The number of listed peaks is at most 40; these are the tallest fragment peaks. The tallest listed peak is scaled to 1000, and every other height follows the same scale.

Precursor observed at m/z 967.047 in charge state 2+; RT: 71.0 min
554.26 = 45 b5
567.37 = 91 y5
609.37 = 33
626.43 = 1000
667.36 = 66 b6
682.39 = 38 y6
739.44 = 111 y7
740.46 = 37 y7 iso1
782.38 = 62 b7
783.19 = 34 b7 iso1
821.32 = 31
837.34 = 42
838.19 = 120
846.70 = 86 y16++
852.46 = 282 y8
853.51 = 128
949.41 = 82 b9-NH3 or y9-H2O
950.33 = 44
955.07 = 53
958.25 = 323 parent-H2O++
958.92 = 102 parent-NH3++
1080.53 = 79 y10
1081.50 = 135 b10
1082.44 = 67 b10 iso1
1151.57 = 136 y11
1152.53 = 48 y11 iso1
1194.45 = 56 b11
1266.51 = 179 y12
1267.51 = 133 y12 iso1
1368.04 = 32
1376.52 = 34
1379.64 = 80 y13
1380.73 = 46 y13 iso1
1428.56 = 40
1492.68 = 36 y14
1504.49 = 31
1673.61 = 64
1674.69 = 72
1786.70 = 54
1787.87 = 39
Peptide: IQQALIDALDLGDHAVIK 0.90
Intensity explained: 56%
Bonds covered: 10 of 17
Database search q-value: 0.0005
Source protein: Leucyl aminopeptidase (Aminopeptidase T) (SAMN02745229_00281, A0A1M5QEV9)
Residues: 413-430
Species: Butyrivibrio fibrisolvens
Observed mass: 1932.079 Da
Order not shown by the fragments: I1-Q2, Q3-A4, L9-D10, H14-K18

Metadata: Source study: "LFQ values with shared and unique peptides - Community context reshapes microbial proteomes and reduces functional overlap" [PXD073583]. The protease here was trypsin. Ion dissociation was performed by CID. Fragments were measured at unit resolution, so match them within 0.5 m/z.